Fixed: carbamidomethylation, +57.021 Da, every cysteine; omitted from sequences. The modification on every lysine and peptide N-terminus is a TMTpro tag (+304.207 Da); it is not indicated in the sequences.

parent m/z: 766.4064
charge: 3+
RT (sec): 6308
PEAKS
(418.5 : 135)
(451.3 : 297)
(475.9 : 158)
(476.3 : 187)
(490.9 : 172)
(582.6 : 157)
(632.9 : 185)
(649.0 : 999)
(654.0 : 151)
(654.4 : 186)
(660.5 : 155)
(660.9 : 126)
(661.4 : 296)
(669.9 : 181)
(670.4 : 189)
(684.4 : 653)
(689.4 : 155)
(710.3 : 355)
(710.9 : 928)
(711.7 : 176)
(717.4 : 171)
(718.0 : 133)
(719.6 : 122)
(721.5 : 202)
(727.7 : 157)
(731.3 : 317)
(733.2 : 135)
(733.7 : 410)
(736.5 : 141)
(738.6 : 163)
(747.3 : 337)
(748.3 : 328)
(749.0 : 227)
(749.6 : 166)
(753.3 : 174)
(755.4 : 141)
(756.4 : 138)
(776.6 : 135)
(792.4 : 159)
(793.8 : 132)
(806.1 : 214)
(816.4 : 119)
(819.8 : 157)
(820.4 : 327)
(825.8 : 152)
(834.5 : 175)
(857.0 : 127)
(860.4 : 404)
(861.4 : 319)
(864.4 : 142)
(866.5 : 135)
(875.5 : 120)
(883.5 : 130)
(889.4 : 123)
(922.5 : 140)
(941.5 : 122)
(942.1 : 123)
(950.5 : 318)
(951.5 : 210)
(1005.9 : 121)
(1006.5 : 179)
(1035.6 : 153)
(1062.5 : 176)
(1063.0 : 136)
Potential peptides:
1. LTGFNIWDSVLSNEEIR [0.90]
PTMs: only the fixed ones
Calculated monoisotopic mass: 2296.2024 Da
Share of listed intensity explained: 19%
Bonds covered: 6 of 16
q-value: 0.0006
Observed mass: 2296.197 Da
Residues whose order the peaks leave open: L1-N5, W7-S9, N13-R17
Peak annotations: {"y5": 660.5, "y6": 747.3, "y7": 860.4, "y12^2+": 731.3, "b6": 950.5, "b9^2+": 669.9, "b10^2+": 719.6, "b5-NH3": 820.4, "b10-H2O^2+": 710.3, "b6 iso1": 951.5}

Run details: Derived from Homo sapiens. Conditions of this sample: material: cultured cells; mixed conditions: mesothelioma patient-derived cell lines 7T, 8T, 13T and healthy primary control cells. Digestion protease: trypsin. Note that the data were acquired on Orbitrap Fusion Lumos with CID fragmentation. Fragment tolerance: 0.5 m/z.